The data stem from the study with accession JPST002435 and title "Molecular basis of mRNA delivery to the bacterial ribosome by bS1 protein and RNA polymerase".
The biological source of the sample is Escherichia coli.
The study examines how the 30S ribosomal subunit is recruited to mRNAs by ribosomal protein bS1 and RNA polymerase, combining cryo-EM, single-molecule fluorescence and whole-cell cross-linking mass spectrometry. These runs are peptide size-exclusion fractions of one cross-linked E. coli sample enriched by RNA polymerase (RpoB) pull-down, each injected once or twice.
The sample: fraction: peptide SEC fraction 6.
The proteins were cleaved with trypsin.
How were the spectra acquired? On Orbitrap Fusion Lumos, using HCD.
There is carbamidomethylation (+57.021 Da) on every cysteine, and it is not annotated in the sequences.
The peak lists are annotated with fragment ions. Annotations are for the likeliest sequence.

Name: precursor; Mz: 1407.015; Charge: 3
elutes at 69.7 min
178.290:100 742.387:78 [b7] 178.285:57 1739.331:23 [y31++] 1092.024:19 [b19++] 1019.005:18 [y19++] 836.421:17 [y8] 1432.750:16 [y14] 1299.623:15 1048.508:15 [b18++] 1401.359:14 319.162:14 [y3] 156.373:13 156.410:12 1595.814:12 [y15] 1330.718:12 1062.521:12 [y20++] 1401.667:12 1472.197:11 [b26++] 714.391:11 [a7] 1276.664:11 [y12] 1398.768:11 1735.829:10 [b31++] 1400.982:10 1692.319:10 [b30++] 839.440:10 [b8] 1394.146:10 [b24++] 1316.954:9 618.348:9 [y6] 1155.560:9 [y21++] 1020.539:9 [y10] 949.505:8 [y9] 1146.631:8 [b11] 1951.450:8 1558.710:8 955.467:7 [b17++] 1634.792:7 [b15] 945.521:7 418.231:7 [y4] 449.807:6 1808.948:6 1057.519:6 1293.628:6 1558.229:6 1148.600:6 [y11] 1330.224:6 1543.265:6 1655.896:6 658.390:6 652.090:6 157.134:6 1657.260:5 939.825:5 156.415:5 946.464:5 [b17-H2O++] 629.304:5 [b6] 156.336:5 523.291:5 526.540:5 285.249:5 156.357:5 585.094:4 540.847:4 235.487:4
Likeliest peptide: RGETGQLPPPIQNMDQFWSPSEQYGVQQALSMSLVGDK
Probability correct: 0.99
PTMs: none | Calculated mass: 4218.0150 Da | Bonds covered: 19 of 37 | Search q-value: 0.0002 | Source protein: Luciferase-like monooxygenase (yhbW, P0ADV5) | Location: 251-288 | Protein's organism: Escherichia coli